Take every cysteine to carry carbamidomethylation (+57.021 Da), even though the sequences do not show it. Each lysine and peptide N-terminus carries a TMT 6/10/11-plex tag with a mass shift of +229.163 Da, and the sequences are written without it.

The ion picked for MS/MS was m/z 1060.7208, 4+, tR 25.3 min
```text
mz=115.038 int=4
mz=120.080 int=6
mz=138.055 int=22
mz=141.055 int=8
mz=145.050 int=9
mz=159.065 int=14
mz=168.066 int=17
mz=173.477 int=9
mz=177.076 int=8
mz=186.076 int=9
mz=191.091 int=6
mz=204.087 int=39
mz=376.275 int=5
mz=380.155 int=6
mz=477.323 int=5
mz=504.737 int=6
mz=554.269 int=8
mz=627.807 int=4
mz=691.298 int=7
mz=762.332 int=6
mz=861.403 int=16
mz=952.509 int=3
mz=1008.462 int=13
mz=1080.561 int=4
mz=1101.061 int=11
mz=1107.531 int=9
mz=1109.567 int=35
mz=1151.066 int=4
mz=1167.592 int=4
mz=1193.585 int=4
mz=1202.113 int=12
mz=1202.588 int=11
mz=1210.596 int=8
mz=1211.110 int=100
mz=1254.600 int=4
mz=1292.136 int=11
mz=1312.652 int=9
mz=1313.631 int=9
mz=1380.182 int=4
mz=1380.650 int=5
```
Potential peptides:
#1 ADCDAVFVFSGAGNTTK carrying about 2020 Da of N-glycan of unsettled composition, taking the precursor as the M+2 isotope peak [90%]
Precursor neutral mass: 4238.854 Da
Labelled peaks: 120.080 = F immonium, 138.055 = oxonium HexNAc fragment, 168.066 = oxonium HexNAc-2H2O, 186.076 = oxonium HexNAc-H2O, 204.087 = oxonium HexNAc, 376.275 = y1, 477.323 = y2, 691.298 = b4, 762.332 = b5, 861.403 = b6, 1008.462 = b7, 1107.531 = b8, 1109.567 = Y0(2+), 1211.110 = Y1(2+), 1254.600 = b9, 1312.652 = Y2(2+), 1380.650 = b11-H2O

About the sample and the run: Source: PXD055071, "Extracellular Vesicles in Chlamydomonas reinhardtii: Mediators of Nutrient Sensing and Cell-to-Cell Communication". Sample from Chlamydomonas reinhardtii. The study examines extracellular vesicles released by the green microalga Chlamydomonas reinhardtii at different growth stages and under nitrogen depletion. EV proteomes were compared across logarithmic growth, nitrogen depletion and plateau (stationary) stage cultures, each in triplicate. The protein sample was treated with trypsin for digestion. MS instrument: Orbitrap Fusion | fragmentation: HCD.